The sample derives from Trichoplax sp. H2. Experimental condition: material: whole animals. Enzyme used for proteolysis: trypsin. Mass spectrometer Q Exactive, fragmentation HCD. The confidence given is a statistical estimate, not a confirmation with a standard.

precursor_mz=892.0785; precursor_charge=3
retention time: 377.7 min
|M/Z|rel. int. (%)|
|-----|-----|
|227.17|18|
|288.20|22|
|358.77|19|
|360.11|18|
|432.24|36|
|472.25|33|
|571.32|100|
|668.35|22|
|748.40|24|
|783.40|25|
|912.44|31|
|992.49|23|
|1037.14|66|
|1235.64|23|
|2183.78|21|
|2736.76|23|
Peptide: SRVEVPDEPDNDTDIDESIEMLR
Estimated confidence: fairly confident, 90%
Not ruled out: -
PTMs: none; Chemical formula: C109H176N30O46S; Monoisotopic mass: 2673.2076 Da; Mass error: +2.3 ppm; Matched intensity: 51%; Cleavages seen: 7 of 22; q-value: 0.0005; Source protein: Tropomodulin (TRIADDRAFT_49736, B3RI12); Protein positions: 129-151; Order not fixed by the main ion series: S1-E4, P6-D7, P9-I15, D16-E17, S18-M21, L22-R23
Interpreted peaks: 571.32 b5, 472.25 b4, 912.44 b8, 783.40 b7, 748.40 y6, 992.49 y8, 288.20 y2